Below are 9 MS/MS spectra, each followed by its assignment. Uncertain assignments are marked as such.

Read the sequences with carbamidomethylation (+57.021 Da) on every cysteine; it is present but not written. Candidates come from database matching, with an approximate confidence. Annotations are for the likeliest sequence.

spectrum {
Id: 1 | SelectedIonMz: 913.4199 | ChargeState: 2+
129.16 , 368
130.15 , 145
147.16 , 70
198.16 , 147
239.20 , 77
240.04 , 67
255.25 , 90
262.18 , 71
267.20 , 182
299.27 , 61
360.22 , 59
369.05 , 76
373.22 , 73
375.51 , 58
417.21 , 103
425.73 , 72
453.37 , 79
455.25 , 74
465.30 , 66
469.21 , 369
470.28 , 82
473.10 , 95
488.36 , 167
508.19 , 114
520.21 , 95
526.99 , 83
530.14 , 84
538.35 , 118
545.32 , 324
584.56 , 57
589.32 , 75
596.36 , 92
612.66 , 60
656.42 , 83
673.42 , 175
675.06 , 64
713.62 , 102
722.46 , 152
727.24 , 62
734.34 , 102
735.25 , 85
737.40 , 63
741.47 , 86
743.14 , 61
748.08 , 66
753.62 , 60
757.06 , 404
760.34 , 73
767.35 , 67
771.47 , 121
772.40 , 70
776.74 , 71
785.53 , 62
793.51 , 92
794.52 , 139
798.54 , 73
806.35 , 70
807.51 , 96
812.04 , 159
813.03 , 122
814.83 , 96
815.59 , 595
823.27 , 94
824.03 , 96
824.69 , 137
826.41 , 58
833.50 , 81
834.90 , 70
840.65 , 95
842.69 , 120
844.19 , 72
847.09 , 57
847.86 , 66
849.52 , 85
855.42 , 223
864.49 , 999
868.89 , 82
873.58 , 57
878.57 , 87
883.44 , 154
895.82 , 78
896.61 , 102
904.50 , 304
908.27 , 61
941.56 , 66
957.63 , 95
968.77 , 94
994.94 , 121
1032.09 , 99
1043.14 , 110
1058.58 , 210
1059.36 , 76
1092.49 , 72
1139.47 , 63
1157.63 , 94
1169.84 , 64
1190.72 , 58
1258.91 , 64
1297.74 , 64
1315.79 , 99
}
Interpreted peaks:
y1-H2O: 129.16
y1: 147.16
b2-H2O: 198.16
y2: 262.18
y3-H2O: 373.22
y4: 488.36
y10^2+: 530.14
y5: 545.32
y6-NH3: 656.42
y6: 673.42
y14^2+: 722.46
y15-H3PO4^2+: 757.06
b8-H3PO4: 771.47
y16-H3PO4^2+: 807.51
b16^2+: 840.65
p-H3PO4^2+: 864.49
y8-NH3: 883.44
p-H2O^2+: 904.50
y9: 957.63
y10: 1058.58
y11: 1157.63
y13-H2O: 1297.74
y13: 1315.79
Candidate: NTS(ph)KGTVTGQVQGPEDK
P(correct): 55%
Other candidates: NT(ph)SKGTVTGQVQGPEDK, 40%

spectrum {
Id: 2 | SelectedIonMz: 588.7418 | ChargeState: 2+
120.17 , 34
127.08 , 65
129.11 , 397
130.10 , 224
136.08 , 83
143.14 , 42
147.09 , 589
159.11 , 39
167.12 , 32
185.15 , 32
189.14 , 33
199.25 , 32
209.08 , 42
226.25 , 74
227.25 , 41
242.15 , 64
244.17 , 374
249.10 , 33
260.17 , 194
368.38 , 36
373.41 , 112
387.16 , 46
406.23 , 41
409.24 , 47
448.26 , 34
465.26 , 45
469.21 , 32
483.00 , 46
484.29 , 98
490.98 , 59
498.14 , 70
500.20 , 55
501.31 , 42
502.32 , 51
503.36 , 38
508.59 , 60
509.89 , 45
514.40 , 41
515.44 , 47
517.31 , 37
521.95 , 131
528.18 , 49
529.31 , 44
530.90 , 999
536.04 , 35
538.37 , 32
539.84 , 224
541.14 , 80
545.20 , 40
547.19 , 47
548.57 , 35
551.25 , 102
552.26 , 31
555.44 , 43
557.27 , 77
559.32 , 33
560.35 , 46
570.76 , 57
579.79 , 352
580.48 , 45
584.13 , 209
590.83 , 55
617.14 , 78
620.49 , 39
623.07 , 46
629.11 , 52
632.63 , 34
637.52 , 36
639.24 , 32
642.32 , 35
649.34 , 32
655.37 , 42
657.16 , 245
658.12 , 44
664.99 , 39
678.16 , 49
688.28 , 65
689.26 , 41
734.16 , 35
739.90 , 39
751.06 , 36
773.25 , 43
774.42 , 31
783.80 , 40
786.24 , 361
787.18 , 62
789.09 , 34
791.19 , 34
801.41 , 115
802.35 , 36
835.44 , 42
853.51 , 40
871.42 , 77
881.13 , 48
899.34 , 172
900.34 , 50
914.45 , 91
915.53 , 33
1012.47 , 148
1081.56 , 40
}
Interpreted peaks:
y1-H2O: 129.11
y1: 147.09
y2: 244.17
a2: 249.10
b5^2+ or b2-NH3: 260.17
y7-H3PO4^2+: 373.41
y4: 498.14
p-H3PO4^2+: 539.84
y5-H3PO4: 560.35
p-H2O^2+: 579.79
y6-H3PO4: 688.28
y6: 786.24
y6 M+1: 787.18
b8-H3PO4: 835.44
b9-H2O or y9-NH3: 1012.47
Candidate: FEGGKCSS(ph)PK
P(correct): 60%
Other candidates: ENFQCLS(ph)AK, 25%; FEGGKCS(ph)SPK, 15%

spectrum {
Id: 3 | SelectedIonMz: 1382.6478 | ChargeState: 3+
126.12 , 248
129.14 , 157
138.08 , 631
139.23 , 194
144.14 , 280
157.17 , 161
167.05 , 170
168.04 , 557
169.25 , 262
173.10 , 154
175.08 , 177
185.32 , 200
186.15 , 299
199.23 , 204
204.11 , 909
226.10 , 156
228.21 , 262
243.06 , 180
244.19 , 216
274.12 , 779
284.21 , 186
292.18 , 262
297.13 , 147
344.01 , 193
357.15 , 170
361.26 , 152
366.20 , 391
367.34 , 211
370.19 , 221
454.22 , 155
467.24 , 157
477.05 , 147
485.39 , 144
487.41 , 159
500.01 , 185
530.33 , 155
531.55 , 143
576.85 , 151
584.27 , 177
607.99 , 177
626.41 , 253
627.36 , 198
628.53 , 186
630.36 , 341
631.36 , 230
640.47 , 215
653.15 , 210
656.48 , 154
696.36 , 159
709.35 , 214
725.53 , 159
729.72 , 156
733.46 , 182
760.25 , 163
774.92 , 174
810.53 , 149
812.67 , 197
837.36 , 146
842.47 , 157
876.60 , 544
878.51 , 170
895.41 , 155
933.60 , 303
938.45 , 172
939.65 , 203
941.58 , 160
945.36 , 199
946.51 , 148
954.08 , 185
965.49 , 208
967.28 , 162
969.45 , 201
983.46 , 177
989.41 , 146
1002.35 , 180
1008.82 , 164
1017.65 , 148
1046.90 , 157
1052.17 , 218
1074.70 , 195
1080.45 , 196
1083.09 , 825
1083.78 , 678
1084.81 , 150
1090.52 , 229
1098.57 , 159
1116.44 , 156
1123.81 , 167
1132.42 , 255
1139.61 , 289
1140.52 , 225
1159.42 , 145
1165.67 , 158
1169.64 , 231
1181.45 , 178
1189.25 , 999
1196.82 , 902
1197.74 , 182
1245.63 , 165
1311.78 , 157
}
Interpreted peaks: no assignments
Candidate: no reliable match

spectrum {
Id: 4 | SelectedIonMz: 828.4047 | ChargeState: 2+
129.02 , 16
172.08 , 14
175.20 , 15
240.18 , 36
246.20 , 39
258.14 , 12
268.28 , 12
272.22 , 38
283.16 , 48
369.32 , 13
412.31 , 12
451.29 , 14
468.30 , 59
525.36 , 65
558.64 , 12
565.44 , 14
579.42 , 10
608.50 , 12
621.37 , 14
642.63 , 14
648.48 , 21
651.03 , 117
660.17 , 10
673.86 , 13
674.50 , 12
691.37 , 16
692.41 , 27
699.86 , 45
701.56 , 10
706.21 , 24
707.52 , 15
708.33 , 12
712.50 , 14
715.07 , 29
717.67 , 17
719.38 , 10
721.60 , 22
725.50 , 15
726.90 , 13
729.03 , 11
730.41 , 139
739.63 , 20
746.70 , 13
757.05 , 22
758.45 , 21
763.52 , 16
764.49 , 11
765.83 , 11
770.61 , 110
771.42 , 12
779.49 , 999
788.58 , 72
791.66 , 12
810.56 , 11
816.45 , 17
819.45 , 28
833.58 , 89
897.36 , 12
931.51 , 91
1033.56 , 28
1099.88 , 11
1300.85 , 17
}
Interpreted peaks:
b2-H2O: 240.18
b4-NH3: 468.30
y6: 648.48
y13-H3PO4^2+: 651.03
b14-H3PO4^2+: 692.41
y13^2+: 699.86
b7: 770.61
b7 M+1: 771.42
p-H3PO4^2+: 779.49
y8-H3PO4: 788.58
p-H2O^2+: 819.45
Candidate: KENIPSTS(ph)AVTSVSR
P(correct): 65%
Other candidates: KENIPS(ph)TSAVTSVSR, 10%; KENIPSTSAVTSVS(ph)R, 10%; KENIPSTSAVTS(ph)VSR, 5%

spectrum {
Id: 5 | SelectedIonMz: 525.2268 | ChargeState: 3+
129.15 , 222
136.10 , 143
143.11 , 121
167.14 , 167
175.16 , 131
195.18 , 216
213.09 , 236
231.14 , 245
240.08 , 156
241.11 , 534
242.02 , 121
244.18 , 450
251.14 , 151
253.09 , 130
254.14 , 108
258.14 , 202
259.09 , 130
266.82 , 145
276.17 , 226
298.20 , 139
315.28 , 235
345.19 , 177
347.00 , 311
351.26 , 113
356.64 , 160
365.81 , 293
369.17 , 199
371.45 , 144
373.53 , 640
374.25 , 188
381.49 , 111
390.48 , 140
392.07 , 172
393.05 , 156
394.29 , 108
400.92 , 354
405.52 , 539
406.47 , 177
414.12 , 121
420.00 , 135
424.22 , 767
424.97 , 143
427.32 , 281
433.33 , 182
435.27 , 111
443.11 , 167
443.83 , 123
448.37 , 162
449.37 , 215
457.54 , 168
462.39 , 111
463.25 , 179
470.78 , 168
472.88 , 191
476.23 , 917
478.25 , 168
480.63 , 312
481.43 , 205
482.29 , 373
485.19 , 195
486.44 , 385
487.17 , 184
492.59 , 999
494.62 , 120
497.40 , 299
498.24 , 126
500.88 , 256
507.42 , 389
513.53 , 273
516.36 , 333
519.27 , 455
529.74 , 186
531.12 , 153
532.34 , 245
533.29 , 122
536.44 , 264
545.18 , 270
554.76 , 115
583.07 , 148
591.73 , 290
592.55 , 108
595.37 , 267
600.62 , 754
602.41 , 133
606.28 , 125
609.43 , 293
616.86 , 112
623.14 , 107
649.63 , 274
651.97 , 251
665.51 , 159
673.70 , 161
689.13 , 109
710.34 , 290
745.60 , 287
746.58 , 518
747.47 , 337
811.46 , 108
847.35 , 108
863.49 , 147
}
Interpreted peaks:
y1: 175.16
a2: 231.14
b2-H2O: 241.11
y2: 276.17
y3-H3PO4: 345.19
y7-H3PO4^2+: 424.22
y3: 443.11
y4-H3PO4 or y11^3+: 482.29
p-H3PO4^3+: 492.59
b4: 516.36
p-H2O^3+: 519.27
y8^2+: 529.74
y5-H3PO4: 595.37
b10-H3PO4^2+: 600.62
Candidate: EEQELHDIHS(ph)TR
P(correct): 98%
Other candidates: none
Modifications: phosphorylation on S10 | Calculated mass: 1572.6570 Da

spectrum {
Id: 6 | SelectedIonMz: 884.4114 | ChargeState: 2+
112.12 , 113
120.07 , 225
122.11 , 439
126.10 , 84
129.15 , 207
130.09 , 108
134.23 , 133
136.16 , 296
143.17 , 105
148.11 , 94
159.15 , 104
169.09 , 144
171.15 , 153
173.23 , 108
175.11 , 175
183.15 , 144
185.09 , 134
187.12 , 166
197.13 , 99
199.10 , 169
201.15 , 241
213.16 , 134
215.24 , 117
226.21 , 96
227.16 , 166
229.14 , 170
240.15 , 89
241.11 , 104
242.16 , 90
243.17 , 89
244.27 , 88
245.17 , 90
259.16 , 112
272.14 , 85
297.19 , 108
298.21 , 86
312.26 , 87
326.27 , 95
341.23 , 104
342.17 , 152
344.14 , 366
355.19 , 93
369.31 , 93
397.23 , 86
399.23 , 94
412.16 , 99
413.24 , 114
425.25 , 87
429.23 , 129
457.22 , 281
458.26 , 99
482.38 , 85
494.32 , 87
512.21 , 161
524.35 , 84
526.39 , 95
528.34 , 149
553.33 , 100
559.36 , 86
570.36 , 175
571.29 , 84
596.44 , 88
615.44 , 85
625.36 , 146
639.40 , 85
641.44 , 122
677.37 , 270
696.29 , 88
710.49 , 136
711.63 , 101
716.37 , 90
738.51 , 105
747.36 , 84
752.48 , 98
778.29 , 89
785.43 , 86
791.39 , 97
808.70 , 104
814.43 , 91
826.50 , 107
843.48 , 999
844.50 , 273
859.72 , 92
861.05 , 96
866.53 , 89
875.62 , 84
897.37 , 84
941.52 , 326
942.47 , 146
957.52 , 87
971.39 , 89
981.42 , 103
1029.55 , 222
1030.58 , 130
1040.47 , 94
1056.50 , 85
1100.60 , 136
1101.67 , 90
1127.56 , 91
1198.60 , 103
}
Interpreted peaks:
y1: 175.11
a2: 201.15
b2: 229.14
y2-NH3: 245.17
b3: 344.14
a4: 429.23
b4: 457.22
b4 M+1: 458.26
b5: 570.36
b5 M+1: 571.29
b6: 641.44
y7: 677.37
b7-H2O: 710.49
y9-H3PO4: 843.48
p-H2O^2+: 875.62
y9: 941.52
y11-H3PO4: 1029.55
y11-H3PO4 M+1: 1030.58
y10: 1040.47
y12-H3PO4: 1100.60
y12-H3PO4 M+1: 1101.67
y11: 1127.56
y12: 1198.60
Candidate: DLDLLASVPS(ph)PSSSGSR
P(correct): 75%
Other candidates: DLDLLASVPSPSSSGS(ph)R, 15%

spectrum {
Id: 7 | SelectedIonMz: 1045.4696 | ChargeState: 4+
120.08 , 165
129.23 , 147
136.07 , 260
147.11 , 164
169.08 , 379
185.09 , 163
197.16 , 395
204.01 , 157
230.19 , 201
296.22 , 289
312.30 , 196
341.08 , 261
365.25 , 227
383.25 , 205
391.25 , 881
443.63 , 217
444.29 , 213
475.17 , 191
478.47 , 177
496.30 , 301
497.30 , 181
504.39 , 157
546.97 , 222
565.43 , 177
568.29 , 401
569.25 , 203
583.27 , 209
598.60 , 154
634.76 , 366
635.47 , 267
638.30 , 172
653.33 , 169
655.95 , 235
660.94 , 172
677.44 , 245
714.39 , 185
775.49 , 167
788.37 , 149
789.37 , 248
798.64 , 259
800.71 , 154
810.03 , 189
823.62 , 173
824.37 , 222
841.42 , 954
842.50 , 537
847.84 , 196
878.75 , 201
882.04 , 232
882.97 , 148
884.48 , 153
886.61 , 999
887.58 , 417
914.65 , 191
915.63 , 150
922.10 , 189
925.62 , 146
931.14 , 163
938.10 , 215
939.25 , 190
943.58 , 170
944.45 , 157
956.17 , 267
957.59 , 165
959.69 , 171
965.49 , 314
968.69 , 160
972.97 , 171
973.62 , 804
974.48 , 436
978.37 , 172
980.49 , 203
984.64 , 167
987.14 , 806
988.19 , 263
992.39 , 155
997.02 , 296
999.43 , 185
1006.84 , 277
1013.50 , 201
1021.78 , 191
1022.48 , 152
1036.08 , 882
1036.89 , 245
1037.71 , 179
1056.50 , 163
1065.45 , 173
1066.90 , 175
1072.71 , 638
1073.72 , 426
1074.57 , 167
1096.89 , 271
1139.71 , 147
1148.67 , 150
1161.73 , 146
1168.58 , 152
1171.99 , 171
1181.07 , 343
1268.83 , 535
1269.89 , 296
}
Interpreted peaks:
imm F: 120.08
y1-H2O: 129.23
y1: 147.11
b2-H3PO4: 185.09
y3: 391.25
y4: 504.39
b7-H3PO4: 638.30
b15-H3PO4^2+: 714.39
b9-H3PO4: 824.37
b18-H3PO4^2+: 882.04
y8: 886.61
y8 M+1: 887.58
y9: 973.62
y9 M+1: 974.48
b20-H3PO4^2+: 987.14
y20^2+: 1006.84
b20^2+: 1036.08
y10: 1072.71
y10 M+1: 1073.72
b23-H2O^2+: 1139.71
b23^2+ or y34^3+: 1148.67
y12: 1268.83
y12 M+1: 1269.89
Candidate: DS(ph)GSDGHSVSSRDSAAPS(ph)PIPGADNLSADPVVSPPTSIPFK
P(correct): 15%
Other candidates: DSGSDGHSVSS(ph)RDSAAPS(ph)PIPGADNLSADPVVSPPTSIPFK, 10%; DSGS(ph)DGHSVSSRDSAAPS(ph)PIPGADNLSADPVVSPPTSIPFK, 10%; DSGSDGHSVS(ph)SRDSAAPS(ph)PIPGADNLSADPVVSPPTSIPFK, 10%

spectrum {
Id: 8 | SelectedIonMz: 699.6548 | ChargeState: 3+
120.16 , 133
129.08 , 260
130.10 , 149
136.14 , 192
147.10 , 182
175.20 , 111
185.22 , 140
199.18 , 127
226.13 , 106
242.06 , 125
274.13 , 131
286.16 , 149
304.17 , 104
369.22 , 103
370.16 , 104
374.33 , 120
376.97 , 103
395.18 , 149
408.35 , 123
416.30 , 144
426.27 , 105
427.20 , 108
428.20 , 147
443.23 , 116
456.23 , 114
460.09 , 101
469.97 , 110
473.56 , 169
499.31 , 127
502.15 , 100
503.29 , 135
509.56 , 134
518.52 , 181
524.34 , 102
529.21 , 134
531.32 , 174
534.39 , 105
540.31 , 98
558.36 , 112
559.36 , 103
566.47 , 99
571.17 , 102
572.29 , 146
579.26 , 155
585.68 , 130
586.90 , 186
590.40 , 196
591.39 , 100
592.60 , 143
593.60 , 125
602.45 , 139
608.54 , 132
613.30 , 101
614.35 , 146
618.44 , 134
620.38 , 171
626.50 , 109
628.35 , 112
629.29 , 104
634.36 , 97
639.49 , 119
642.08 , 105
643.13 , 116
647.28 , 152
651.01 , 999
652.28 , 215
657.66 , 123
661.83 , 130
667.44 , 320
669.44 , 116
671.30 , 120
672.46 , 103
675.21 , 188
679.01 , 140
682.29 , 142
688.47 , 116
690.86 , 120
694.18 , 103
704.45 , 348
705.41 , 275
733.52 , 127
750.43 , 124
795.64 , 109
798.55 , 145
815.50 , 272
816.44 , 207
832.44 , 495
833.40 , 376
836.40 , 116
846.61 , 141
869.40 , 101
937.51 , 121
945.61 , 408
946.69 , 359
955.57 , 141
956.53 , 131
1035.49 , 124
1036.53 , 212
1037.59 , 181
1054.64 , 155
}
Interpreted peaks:
y1: 147.10
y3: 374.33
y4: 503.29
b6-H3PO4: 524.34
y10^2+: 566.47
y5: 590.40
y5 M+1: 591.39
p-H3PO4^3+: 667.44
y6: 704.45
b7: 750.43
y15^2+ or y7-NH3: 815.50
y7: 832.44
y8: 945.61
Candidate: T(ph)ASQGPQTDSVIQNSENIK
P(correct): 45%
Other candidates: TASQGPQT(ph)DSVIQNSENIK, 25%; TASQGPQTDS(ph)VIQNSENIK, 15%; TAS(ph)QGPQTDSVIQNSENIK, 10%

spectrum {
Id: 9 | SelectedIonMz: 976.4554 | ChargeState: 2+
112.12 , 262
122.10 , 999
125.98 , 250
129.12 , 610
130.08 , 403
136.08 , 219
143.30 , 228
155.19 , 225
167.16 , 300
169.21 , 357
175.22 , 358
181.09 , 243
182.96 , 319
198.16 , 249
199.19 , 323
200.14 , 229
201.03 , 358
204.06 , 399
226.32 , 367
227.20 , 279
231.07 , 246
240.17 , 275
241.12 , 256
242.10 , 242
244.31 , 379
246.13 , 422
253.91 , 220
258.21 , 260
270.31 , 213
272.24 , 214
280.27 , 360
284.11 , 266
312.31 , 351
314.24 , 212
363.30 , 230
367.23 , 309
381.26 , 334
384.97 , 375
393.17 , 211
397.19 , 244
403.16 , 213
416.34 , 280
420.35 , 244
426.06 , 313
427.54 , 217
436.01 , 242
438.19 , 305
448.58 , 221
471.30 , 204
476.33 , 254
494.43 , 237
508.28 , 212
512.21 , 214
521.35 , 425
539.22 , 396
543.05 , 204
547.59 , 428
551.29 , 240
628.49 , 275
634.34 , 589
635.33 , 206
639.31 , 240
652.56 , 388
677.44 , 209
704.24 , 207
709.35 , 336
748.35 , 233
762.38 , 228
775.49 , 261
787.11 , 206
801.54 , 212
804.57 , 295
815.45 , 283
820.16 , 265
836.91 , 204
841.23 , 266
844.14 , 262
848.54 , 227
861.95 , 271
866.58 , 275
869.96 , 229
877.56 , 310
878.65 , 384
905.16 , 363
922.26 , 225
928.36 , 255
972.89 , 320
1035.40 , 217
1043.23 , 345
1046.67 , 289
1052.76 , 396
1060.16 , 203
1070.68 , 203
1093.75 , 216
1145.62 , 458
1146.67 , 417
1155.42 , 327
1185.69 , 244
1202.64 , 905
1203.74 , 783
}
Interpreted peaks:
y1-H2O: 129.12
y2: 246.13
b5-H3PO4: 438.19
y4: 476.33
a5: 508.28
b6-H3PO4: 539.22
y5: 547.59
y6: 634.34
y6 M+1: 635.33
b7-H3PO4: 652.56
b8-H3PO4 or y14^2+: 709.35
y7: 762.38
y8: 877.56
y11: 1145.62
y11 M+1: 1146.67
y12: 1202.64
y12 M+1: 1203.74
Candidate: TGS(ph)PLTIGPGNDQSATEVK
P(correct): 50%
Other candidates: TGSPLT(ph)IGPGNDQSATEVK, 40%; T(ph)GSPLTIGPGNDQSATEVK, 5%

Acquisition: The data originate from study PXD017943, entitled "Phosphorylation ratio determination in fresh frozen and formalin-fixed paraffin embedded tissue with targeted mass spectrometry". Derived from Homo sapiens. The study tests whether targeted parallel reaction monitoring (PRM) can determine phosphorylation ratios of selected phosphosites (AHNAK, CAMK2D, EIF4B, EGFR) in formalin-fixed paraffin-embedded (FFPE) tissue as well as in fresh frozen (FF) tissue. Normal brain and glioblastoma tissues were processed in parallel as FF and FFPE, with stable isotope labelled peptide spikes and repeated processing and injections to assess reproducibility. Instrument for these spectra: Orbitrap Fusion Lumos. Fragment m/z values are accurate only to about 0.5.